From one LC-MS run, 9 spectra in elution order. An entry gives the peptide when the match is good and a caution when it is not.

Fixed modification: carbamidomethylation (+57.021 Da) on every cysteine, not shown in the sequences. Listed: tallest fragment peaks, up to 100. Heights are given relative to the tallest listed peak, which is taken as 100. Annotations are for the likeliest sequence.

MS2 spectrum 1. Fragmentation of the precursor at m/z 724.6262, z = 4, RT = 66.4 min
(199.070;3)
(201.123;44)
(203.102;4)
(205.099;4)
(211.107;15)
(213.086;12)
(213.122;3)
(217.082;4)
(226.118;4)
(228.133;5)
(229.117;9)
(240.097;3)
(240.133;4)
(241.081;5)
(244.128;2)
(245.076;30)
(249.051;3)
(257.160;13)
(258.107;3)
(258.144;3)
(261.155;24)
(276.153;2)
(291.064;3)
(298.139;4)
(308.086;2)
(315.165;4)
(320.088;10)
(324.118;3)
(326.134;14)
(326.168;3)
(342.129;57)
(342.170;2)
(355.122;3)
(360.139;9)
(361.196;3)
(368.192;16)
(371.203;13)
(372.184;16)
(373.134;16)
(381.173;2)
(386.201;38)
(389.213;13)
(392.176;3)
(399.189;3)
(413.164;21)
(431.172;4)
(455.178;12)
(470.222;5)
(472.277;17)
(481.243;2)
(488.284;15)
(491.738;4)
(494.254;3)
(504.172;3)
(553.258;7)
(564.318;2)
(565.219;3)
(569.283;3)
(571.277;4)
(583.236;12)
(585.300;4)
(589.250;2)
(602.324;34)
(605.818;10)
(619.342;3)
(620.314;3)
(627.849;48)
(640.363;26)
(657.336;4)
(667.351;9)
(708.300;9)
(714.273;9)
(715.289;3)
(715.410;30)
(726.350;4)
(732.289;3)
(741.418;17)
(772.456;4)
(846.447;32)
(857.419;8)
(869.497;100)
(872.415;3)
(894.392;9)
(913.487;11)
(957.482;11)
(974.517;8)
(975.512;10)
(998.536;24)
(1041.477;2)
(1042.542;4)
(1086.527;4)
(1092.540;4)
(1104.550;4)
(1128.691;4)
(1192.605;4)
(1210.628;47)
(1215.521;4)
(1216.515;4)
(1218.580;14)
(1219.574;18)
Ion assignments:
201.123,b2
602.324,y5
846.447,y7
715.410,y6
261.155,y2
1219.574,y10 isotope
372.184,y3-NH3
373.134,int(DEQ)
488.284,y4
1218.580,y10
389.213,y3
371.203,y3-H2O
957.482,y8-NH3
975.512,y8 isotope
974.517,y8
585.300,y5-NH3
1086.527,y9-NH3
355.122,int(DEQ-H2O)
361.196,int(FRG)
569.283,y14³⁺
504.172,int(DEQM)
244.128,y2-NH3
Possible peptides:
1) TVAAIFRGRMSMKEVDEQMLNVQNK: 90%
Chemical formula: C122H207N37O38S3
Calculated monoisotopic mass: 2894.4565 Da

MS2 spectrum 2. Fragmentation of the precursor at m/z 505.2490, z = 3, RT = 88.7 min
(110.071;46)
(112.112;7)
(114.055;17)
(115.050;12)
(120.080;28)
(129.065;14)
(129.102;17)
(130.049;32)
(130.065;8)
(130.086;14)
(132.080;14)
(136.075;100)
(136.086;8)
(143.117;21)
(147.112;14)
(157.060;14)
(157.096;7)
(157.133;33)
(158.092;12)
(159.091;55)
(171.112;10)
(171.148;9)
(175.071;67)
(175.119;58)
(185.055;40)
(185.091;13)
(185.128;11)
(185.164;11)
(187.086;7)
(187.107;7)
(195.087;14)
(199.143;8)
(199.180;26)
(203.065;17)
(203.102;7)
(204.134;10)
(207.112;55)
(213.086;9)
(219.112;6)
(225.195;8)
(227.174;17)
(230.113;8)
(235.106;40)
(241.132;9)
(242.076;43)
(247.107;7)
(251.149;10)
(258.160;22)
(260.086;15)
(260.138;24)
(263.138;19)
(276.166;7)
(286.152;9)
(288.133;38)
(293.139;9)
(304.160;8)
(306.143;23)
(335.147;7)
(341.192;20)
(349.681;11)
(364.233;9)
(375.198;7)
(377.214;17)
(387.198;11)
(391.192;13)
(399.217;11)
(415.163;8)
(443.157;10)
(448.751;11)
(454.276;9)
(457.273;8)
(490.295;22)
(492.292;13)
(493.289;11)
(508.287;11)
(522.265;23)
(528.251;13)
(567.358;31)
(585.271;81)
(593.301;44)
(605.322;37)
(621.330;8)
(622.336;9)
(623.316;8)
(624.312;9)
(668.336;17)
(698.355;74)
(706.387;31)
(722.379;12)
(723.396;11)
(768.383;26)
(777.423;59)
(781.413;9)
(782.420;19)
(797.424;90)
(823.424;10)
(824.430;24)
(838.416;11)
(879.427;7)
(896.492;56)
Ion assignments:
797.424,y7
585.271,y5
698.355,y6
175.119,y1
896.492,y8
159.091,Imm-W
110.071,Imm-H
528.251,y4
391.192,y3
158.092,y1-NH3
399.217,y7²⁺
349.681,y6²⁺
448.751,y8²⁺
293.139,y5²⁺
286.152,y2-H2O
230.113,int(GAT)
304.160,y2
Possible peptides:
1) (+42.01)-CGATWVVLGHSER: 99%
Chemical formula: C65H100N20O20S
Calculated monoisotopic mass: 1512.7143 Da
Source protein: Triosephosphate isomerase (TPI1, P60174)
Location: 87-99

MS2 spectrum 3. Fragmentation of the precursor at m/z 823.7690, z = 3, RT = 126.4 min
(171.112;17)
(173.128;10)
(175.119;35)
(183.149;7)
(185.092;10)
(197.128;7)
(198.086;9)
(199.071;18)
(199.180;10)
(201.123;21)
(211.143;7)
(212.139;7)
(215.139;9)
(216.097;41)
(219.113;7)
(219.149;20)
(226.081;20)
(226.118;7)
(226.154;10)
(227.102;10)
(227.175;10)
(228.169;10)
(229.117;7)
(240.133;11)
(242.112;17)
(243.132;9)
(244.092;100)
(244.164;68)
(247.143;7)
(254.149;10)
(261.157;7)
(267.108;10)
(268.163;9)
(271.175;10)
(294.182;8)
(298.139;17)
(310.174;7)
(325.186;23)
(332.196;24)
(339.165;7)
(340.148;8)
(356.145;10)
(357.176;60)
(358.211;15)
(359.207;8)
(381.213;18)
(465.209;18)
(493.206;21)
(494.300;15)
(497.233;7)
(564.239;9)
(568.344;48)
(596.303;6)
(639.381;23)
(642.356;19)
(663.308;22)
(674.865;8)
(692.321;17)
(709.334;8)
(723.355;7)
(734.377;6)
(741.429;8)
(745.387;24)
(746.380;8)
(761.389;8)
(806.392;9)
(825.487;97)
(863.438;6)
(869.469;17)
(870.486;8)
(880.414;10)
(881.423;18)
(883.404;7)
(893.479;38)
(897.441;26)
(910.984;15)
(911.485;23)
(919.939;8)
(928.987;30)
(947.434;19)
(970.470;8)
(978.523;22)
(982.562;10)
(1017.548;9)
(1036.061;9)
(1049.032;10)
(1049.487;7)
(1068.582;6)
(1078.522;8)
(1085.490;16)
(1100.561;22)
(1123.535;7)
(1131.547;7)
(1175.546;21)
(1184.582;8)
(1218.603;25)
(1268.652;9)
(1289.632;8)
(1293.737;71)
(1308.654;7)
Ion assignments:
244.092,b2
1293.737,y12
244.164,y2
357.176,b3
568.344,y5
216.097,a2
893.479,y16²⁺
928.987,y17²⁺
325.186,int(PLN)
639.381,y6
978.523,y18²⁺
493.206,int(PEEH)
226.081,b2-H2O
465.209,int(EHPT)
869.469,y8
298.139,int(APE)
358.211,y3
356.145,int(PEE)
226.154,y2-H2O
982.562,y9
268.163,int(VAP)
340.148,b3-NH3
497.233,b4-NH3
339.165,b3-H2O
596.303,b5-NH3
Possible peptides:
1) NELR(+0.98)VAPEEHPTLLTEAPLNPK: 99%
Chemical formula: C109H177N29O36
Calculated monoisotopic mass: 2468.2911 Da

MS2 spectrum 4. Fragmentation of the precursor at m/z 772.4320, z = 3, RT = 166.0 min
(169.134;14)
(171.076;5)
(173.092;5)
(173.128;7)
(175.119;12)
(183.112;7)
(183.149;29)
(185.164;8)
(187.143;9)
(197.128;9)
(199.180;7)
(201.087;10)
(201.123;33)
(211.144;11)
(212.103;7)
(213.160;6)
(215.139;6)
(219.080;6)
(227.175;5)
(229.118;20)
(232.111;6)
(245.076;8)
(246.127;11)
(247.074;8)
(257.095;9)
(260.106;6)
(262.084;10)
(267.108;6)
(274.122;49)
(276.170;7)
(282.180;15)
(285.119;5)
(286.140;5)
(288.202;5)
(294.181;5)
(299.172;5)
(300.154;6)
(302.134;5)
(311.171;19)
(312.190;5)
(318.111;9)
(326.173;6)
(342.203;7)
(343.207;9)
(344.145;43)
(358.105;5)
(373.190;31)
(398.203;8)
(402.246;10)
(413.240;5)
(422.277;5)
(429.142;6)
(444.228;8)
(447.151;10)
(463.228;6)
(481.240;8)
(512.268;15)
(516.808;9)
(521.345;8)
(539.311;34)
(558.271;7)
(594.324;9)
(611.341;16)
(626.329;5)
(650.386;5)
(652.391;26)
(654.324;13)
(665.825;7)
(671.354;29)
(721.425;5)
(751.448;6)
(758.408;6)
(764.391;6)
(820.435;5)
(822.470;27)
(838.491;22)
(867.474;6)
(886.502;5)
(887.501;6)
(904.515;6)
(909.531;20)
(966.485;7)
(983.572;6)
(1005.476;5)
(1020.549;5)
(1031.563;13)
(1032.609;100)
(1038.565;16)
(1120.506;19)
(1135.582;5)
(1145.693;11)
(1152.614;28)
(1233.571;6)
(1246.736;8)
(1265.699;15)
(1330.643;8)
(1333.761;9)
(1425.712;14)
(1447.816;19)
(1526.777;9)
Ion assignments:
1032.609,y9
274.122,b2
373.190,b3
671.354,b6
822.470,y7
1447.816,y13
311.171,int(NPV)
611.341,int(PITAEV)
512.268,int(PITAE)
654.324,b6-NH3
246.127,a2
1145.693,y10
1333.761,y12
516.808,y9²⁺
444.228,int(CVIA)
398.203,int(PVNS)
521.345,y4
1246.736,y11
867.474,b8
300.154,int(AEV)
312.190,int(TIP)
422.277,y3
299.172,int(IAN)
294.181,int(TIP-H2O)
302.134,int(TAE)
650.386,y5
721.425,y6
Possible peptides:
1) ICVIANPVNSTIPITAEVFKK via the M+1 peak: 90%
Chemical formula: C105H176N26O30S
Calculated monoisotopic mass: 2313.2766 Da
Source protein: Malate dehydrogenase, mitochondrial (MDH2, P40926)
Location: 137-157

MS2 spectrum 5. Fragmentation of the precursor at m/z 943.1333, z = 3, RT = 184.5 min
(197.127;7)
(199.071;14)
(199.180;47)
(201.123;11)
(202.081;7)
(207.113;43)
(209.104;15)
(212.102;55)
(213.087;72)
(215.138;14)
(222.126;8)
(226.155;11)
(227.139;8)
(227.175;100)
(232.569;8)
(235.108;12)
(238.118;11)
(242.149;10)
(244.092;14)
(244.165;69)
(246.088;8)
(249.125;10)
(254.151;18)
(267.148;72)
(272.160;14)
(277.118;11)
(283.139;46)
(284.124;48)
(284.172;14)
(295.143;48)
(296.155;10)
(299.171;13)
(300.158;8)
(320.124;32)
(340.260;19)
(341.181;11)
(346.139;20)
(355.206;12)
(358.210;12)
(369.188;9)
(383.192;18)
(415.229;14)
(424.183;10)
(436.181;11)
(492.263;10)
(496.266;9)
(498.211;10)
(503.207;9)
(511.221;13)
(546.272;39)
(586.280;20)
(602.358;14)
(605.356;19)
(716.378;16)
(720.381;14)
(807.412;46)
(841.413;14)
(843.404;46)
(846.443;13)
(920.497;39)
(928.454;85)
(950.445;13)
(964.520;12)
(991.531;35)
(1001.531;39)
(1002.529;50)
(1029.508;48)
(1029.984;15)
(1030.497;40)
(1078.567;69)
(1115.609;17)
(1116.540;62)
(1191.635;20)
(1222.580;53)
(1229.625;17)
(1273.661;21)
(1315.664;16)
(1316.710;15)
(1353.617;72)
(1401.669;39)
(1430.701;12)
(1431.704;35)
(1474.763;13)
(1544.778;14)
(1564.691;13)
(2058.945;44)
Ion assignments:
267.148,y2-NH3
1353.617,b13
1078.567,y10
1222.580,b12
283.139,int(PNA)
807.412,y7
920.497,y8
991.531,y9
586.280,b6
1191.635,y11
605.356,y5
383.192,b4-H2O
284.172,y2
720.381,y6
272.160,a3
299.171,int(NAL)
1564.691,b15
355.206,y3
498.211,b5-NH3
492.263,y4
242.149,int(AVA)
496.266,y9²⁺
300.158,b3
Possible peptides:
1) DALTNAVAHVDDMPNALSALSDLHAHK via the M+1 peak: 50%
2) DALTNAVAHVDDMPN(+0.98)ALSALSDLHAHK: 35%
The extra dalton could be deamidation or an isotope peak.
Source protein: Hemoglobin subunit alpha (HBA1, P69905)
Location: 65-91

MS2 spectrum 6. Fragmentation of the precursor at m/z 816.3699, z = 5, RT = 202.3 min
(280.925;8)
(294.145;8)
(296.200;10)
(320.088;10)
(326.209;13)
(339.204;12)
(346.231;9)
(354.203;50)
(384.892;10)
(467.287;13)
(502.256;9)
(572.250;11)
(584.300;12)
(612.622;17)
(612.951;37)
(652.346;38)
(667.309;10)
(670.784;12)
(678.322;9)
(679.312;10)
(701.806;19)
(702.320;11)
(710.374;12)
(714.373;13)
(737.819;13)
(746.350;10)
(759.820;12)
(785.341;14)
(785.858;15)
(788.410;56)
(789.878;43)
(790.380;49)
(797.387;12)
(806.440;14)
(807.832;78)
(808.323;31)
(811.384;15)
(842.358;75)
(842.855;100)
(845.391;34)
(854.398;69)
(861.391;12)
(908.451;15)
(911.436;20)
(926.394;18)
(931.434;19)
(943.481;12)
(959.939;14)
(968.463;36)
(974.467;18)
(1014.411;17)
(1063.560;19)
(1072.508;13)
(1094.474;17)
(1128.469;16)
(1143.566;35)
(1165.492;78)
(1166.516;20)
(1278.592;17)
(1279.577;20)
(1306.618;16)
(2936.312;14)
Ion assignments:
854.398,y14²⁺
788.410,y6-H2O
790.380,y13²⁺ isotope
789.878,y13²⁺
968.463,y16²⁺
1143.566,y9
845.391,y14-H2O²⁺
1306.618,y10
785.858,b13²⁺
959.939,y16-NH3²⁺
1072.508,y8
943.481,y7
702.320,y11-NH3²⁺
746.350,y12²⁺
Possible peptides:
1) AQSTCHDKLDWLDDPCSLN(+0.98)IESANYAEHWCSLLK: 45%
2) AQSTCHDKLDWLDDPCSLNIESANYAEHWCSLLK via the M+1 peak: 40%
The extra dalton could be deamidation or an isotope peak.

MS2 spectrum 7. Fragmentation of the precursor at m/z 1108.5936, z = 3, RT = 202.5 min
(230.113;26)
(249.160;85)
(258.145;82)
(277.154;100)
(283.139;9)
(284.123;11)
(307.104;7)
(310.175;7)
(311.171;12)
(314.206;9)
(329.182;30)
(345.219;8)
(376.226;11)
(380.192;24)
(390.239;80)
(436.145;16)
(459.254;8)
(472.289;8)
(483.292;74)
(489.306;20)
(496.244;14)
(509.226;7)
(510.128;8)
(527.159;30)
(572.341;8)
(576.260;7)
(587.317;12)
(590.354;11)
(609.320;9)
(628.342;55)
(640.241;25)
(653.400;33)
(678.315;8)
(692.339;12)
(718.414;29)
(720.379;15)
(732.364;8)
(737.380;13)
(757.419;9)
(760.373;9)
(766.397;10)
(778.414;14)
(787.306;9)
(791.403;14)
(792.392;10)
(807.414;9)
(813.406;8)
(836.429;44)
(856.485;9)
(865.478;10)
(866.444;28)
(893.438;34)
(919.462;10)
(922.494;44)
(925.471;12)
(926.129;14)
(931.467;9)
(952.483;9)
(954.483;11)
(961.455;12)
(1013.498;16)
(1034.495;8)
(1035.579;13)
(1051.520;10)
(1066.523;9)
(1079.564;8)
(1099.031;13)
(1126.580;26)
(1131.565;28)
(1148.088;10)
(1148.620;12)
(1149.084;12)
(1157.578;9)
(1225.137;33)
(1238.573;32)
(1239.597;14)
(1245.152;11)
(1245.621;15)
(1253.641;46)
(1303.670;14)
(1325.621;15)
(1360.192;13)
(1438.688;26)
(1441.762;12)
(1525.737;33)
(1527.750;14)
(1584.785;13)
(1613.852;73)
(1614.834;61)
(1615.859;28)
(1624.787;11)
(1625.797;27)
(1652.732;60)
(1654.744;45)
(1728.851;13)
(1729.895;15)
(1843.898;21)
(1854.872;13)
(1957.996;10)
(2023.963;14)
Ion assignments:
277.154,b2
249.160,a2
258.145,y3
390.239,b3
483.292,y5
1613.852,y16
1253.641,y25²⁺
922.494,y10
653.400,y7
1225.137,y24²⁺
329.182,int(VTQ)
718.414,b6
380.192,int(PGPQ)
1843.898,y18
489.306,b4
1728.851,y17
1035.579,y11
311.171,int(VGPG)
590.354,b5
1148.088,y22²⁺
865.478,y9
314.206,int(IVT)
856.485,b8-H2O
807.414,y16²⁺
283.139,int(GPQ)
572.341,b5-H2O
Possible peptides:
1) YIIVTQVGPGPQILDDPCAHLLGPDGLPKPAA via the M+1 peak: 90%
Chemical formula: C151H240N38O44S
Calculated monoisotopic mass: 3321.7431 Da
Source protein: Diphosphomevalonate decarboxylase (MVD, P53602)
Location: 369-400

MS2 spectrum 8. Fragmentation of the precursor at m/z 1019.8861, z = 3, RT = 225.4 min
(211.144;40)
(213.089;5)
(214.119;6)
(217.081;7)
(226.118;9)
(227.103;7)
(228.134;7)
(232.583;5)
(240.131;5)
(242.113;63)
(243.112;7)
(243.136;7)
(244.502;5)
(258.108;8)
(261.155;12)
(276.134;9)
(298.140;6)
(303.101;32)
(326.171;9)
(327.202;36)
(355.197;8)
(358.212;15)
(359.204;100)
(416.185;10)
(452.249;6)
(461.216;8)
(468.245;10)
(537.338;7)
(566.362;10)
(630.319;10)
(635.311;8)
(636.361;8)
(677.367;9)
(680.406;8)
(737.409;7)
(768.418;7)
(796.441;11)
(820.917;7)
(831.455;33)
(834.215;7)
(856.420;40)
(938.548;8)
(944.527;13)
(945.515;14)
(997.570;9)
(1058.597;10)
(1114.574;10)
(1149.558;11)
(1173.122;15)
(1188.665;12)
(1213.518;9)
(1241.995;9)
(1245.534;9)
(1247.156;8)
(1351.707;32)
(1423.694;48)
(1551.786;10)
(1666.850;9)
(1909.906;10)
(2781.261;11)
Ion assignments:
359.204,y3
242.113,b3
1423.694,y13
856.420,y8
327.202,a4
1351.707,y24²⁺
358.212,int(PIF)
1173.122,y21²⁺
468.245,int(PLEQ)
1551.786,y14
630.319,y6
326.171,int(PVE)
355.197,b4
214.119,a3
452.249,b5
Possible peptides:
1) SGPLPIFPLEQLVNKPVEELPEGVDPSR via the M+1 peak: 90%
Chemical formula: C139H222N34O43
Calculated monoisotopic mass: 3055.6230 Da
Source protein: Villin-1 (VIL1, P09327)
Location: 761-788

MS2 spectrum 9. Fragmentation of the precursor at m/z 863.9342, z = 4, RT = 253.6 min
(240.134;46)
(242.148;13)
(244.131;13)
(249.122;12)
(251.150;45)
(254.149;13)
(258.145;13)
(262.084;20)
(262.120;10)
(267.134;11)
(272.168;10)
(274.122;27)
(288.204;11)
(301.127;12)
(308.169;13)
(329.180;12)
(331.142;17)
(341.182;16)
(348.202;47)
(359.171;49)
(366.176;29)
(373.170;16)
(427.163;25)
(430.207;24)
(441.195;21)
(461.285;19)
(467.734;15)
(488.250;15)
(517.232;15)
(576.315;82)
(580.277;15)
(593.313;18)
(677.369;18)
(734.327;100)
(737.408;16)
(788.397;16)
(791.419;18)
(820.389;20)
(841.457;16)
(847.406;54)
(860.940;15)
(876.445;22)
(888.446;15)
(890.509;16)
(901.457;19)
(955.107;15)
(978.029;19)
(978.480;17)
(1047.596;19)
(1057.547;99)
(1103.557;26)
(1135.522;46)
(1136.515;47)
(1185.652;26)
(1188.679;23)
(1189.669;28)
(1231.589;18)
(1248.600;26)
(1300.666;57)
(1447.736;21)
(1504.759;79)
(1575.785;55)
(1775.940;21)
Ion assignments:
734.327,y6
1057.547,y9
576.315,int(PLHID)
1504.759,y13
1300.666,y11
1575.785,y14
847.406,y7
359.171,int(PNF)
348.202,int(PLH)
240.134,b3-H2O
251.150,int(LH)
366.176,int(HID)
274.122,int(LC)
1248.600,b11
1185.652,y10
427.163,y3
430.207,int(PNFA)
1447.736,y12
262.084,int(CT)
461.285,int(PLHI)
1231.589,b11-NH3
331.142,int(GLC)
788.397,y14²⁺
373.170,b4
341.182,int(DKP)
488.250,int(FDKP)
888.446,y16²⁺
242.148,int(LAG)
244.131,int(DK)
258.145,b3
308.169,int(LHG)
249.122,y2-H2O
301.127,int(WN)
329.180,int(SLAG)
267.134,y2
262.120,int(NF)
Possible peptides:
1) LSGDWNPLHIDPNFASLAGFDKPILHGLCTF: 90%
Chemical formula: C160H234N40O44S
Calculated monoisotopic mass: 3451.7023 Da
Source protein: Peroxisomal multifunctional enzyme type 2 (HSD17B4, P51659)
Location: 507-537

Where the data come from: This sample is of Homo sapiens origin. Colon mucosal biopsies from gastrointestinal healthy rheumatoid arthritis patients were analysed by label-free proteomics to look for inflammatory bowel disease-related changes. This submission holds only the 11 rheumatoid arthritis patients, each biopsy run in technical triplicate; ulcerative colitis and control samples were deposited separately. Sample conditions: material: colon mucosa biopsy; clinical group: rheumatoid arthritis, gastrointestinal healthy; method: label-free LC-MS/MS, Q Exactive Plus, positive DDA. The technique used to fragment the peptides was HCD.